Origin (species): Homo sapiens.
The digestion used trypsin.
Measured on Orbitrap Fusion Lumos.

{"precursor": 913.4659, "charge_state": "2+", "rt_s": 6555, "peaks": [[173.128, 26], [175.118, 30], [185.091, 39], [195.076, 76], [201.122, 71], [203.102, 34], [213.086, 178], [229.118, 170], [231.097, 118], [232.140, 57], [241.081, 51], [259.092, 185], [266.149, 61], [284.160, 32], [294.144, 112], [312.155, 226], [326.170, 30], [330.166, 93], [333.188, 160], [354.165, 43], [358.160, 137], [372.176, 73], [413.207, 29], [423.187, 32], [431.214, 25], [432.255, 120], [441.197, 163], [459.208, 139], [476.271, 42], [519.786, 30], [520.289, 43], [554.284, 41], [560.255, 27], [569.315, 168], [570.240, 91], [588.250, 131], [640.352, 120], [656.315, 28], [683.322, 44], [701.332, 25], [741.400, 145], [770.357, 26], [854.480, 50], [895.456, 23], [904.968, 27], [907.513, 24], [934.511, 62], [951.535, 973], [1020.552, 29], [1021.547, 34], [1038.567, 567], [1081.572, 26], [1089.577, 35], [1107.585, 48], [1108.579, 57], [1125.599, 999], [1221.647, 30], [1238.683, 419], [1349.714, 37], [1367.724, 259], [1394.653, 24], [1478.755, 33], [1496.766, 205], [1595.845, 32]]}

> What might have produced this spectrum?
ETVEELSSPLTAHVTGR
Reliability: 99%

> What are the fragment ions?
173.128 = internal-TV-CO | 175.118 = y(1) | 185.091 = internal-SP | 201.122 = internal-TV | 203.102 = a(2) | 213.086 = b(2)-H2O | 229.118 = internal-VE | 231.097 = b(2) | 232.140 = y(2) | 241.081 = internal-EE-H2O | 259.092 = internal-EE | 312.155 = b(3)-H2O | 330.166 = b(3) | 333.188 = y(3) | 354.165 = internal-EEL-H2O | 358.160 = internal-VEE | 372.176 = internal-EEL | 431.214 = a(4) | 432.255 = y(4) | 441.197 = b(4)-H2O | 459.208 = b(4) | 476.271 = y(9)^2 | 519.786 = y(10)^2 | 520.289 = internal-PLTAH | 560.255 = a(5) | 569.315 = y(5) | 570.240 = b(5)-H2O | 588.250 = b(5) | 640.352 = y(6) | 683.322 = b(6)-H2O | 701.332 = b(6) | 741.400 = y(7) | 770.357 = b(7)-H2O | 854.480 = y(8) | 934.511 = y(9)-NH3 | 951.535 = y(9) | 1020.552 = y(10)-H2O | 1021.547 = y(10)-NH3 | 1038.567 = y(10) | 1107.585 = y(11)-H2O | 1108.579 = y(11)-NH3 | 1125.599 = y(11) | 1221.647 = y(12)-NH3 | 1238.683 = y(12) | 1349.714 = y(13)-H2O | 1367.724 = y(13) | 1478.755 = y(14)-H2O | 1496.766 = y(14) | 1595.845 = y(15)

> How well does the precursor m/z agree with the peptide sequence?
Taking 913.4682 as the calculated m/z, the error equals -2.5 ppm.

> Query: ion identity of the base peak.
The ion y(11) gives the peak at m/z 1125.599; it corresponds to the last 11 residues (SSPLTAHVTGR), charge 1+.